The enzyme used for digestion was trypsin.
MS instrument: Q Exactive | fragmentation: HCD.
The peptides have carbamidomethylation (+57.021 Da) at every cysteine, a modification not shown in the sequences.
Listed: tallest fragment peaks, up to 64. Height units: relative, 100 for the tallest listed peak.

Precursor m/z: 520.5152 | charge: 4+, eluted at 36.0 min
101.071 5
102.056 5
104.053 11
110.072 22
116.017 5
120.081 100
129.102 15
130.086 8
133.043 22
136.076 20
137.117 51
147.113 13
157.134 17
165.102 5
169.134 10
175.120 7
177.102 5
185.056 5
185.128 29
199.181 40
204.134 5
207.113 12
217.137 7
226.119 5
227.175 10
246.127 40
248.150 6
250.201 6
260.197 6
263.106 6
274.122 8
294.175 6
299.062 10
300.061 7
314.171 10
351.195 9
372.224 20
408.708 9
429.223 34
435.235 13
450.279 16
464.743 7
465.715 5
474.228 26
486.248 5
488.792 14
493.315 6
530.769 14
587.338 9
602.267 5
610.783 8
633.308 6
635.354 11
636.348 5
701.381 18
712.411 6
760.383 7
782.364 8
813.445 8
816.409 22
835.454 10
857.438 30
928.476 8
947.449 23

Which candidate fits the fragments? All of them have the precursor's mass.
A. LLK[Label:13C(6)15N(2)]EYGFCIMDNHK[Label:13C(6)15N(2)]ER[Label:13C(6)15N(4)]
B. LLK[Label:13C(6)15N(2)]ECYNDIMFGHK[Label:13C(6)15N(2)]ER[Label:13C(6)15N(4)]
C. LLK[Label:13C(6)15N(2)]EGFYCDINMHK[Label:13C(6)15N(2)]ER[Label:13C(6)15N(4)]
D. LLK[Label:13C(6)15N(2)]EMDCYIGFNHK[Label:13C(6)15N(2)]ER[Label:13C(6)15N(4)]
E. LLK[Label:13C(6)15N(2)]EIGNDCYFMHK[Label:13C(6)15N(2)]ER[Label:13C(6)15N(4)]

LLK[Label:13C(6)15N(2)]EYGFCIMDNHK[Label:13C(6)15N(2)]ER[Label:13C(6)15N(4)], labeled A.

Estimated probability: 0.99
Annotation: 185.128 is y1, 314.171 is y2, 450.279 is y3, 587.338 is y4, 294.175 is y4(2+), 701.381 is y5, 351.195 is y5(2+), 816.409 is y6, 408.708 is y6(2+), 947.449 is y7, 474.228 is y7(2+), 530.769 is y8(2+), 610.783 is y9(2+), 227.175 is b2, 712.411 is b6, 465.715 is y7-NH3(2+), 602.267 is y9-NH3(2+), 199.181 is a2, 246.127 is int CI-CO, 250.201 is int LK[Label:13C(6)15N(2)], 274.122 is int CI, 429.223 is int K[Label:13C(6)15N(2)]EY, 486.248 is int K[Label:13C(6)15N(2)]EYG, 102.056 is immonium E, 104.053 is immonium M, 110.072 is immonium H, 120.081 is immonium F, 133.043 is immonium C(cam), 136.076 is immonium Y